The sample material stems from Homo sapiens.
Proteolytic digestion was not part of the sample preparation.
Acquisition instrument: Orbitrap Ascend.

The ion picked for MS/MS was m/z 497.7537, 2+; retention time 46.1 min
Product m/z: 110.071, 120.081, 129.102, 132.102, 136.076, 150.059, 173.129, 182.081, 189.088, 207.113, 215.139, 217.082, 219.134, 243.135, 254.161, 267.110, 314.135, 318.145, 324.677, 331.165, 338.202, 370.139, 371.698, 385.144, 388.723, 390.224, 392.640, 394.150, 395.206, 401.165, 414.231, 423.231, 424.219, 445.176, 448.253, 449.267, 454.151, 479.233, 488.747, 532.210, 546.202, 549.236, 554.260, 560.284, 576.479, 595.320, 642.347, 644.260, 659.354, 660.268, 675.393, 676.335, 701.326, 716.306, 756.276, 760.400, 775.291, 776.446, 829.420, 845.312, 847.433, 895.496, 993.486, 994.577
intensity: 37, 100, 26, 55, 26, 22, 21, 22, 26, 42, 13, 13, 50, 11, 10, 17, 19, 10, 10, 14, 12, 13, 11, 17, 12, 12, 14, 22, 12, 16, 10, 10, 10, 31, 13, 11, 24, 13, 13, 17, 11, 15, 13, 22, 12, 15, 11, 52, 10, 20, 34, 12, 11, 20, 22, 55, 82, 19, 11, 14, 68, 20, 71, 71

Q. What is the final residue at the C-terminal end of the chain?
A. Phenylalanine, F.

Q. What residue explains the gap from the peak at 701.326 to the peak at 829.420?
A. Subtraction gives 128.094, which matches the residue mass of lysine (K) (128.095).

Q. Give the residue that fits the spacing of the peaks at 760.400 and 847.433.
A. The interval measures 87.033 and matches serine (S), residue mass 87.032.

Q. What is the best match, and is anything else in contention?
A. FSTVHEKF (high, 99%)

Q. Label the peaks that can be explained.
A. Imm-F = 120.081 | y7 = 847.433 | y6 = 760.400 | a2 = 207.113 | Imm-H = 110.071 | y4 = 560.284 | prec-H2O²⁺ = 488.747 | internal HEK = 395.206 | b6 = 701.326 | y6-H2O²⁺ = 371.698 | b7 = 829.420 | b3-H2O = 318.145 | y7²⁺ = 424.219 | y5 = 659.354

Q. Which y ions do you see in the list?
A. y4, y5, y6 and y7.

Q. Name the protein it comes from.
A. WD repeat-containing protein 36 (WDR36, Q8NI36), residues 351 to 358.

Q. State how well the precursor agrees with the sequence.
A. The calculated m/z comes out at 497.7533, for an error of +0.9 ppm.